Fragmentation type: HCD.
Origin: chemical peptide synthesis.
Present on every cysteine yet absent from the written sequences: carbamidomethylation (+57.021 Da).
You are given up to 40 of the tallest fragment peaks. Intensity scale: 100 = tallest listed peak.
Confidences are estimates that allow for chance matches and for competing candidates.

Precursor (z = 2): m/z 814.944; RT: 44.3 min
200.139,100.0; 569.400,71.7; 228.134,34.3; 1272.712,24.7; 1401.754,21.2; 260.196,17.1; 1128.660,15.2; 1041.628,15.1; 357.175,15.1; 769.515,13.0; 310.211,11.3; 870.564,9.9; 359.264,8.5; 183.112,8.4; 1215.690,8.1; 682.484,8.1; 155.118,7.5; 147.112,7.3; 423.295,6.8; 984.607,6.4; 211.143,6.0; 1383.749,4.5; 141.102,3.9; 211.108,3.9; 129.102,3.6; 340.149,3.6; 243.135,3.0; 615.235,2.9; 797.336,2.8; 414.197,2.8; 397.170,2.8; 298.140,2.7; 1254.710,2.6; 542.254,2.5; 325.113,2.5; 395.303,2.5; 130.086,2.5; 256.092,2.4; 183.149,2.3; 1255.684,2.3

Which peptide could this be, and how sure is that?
{"NIEGSSGNTSLPLVLK": "99%"}

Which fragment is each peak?
* 129.102 = y1-H2O
* 130.086 = y1-NH3
* 147.112 = y1
* 183.149 = int. LP-CO
* 200.139 = a2
* 211.108 = b2-NH3
* 211.143 = int. LP
* 228.134 = b2
* 243.135 = int. IE
* 260.196 = y2
* 310.211 = int. PLV
* 340.149 = b3-NH3
* 357.175 = b3
* 359.264 = y3
* 397.170 = b4-NH3
* 414.197 = b4
* 423.295 = int. LPLV
* 569.400 = y5
* 682.484 = y6
* 769.515 = y7
* 870.564 = y8
* 984.607 = y9
* 1041.628 = y10
* 1128.660 = y11
* 1215.690 = y12
* 1254.710 = y13-H2O
* 1255.684 = y13-NH3
* 1272.712 = y13
* 1383.749 = y14-H2O
* 1401.754 = y14

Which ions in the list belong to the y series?
y1, y2, y3, y5, y6, y7, y8, y9, y10, y11, y12, y13 and y14.

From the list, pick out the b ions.
b2, b3 and b4.